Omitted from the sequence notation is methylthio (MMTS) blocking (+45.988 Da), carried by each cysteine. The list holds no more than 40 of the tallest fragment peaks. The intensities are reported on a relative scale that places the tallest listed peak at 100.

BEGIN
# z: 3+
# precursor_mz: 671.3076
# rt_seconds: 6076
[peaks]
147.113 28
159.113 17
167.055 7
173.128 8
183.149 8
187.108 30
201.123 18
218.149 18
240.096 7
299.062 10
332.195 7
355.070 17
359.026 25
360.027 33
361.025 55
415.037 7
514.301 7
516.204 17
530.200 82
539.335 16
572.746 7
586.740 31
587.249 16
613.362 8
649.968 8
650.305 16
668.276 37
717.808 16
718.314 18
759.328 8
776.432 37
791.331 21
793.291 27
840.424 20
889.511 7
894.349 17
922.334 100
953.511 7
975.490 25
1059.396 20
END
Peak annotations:
147.113  y1 +K
218.149  y2 +A
332.195  y3 +N
840.424  y7
953.511  y8 +L
793.291  b7
922.334  b8 +E
1059.396  b9 +H
530.200  b9 2+
586.740  b10 2+ +L
668.276  b11 2+ +Y
717.808  b12 2+ +V
791.331  b13 2+ +M(ox)
201.123  y2-NH3
613.362  y6-CH4SO
776.432  y7-CH4SO
889.511  y8-CH4SO
649.968  p-CH4SO 3+
650.305  p-CH4SO 3+ M+1
718.314  b12 2+ M+1
Peptide matches: {"DRSDCLGEHLYVM(ox)VNAK": "99%"}
Mods: oxidation on M13 | Molecular formula: C83H134N24O28S3 | Calculated monoisotopic mass: 2010.8962 Da | Precursor mass error: +2.4 ppm | Intensity explained: 61% | Backbone bonds with an ion: 10 of 16 | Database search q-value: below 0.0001 | From protein: Methylosome subunit pICln (CLNS1A, P54105) | Position in protein: 69-85 | Protein's organism: Homo sapiens | Order taken from the database: D1-G7

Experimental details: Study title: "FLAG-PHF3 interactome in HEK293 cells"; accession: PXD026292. Organism: Homo sapiens. The study identifies PHF3 as a reader of the phosphorylated RNA polymerase II C-terminal domain and a regulator of transcription and mRNA stability. This dataset maps the PHF3 interactome: FLAG-tagged PHF3 was transiently expressed in HEK293T cells and immunoprecipitated with anti-FLAG beads, with empty-vector immunoprecipitations as controls, across several independent experiments. The sample: strain: HEK293T; material: cells (anti-FLAG immunoprecipitate); treatment: empty vector control; time: 48 h after transfection; extract: glycine eluate, trypsin digest. Protease: trypsin. The mass spectrometer used was Q Exactive, with HCD as the fragmentation method.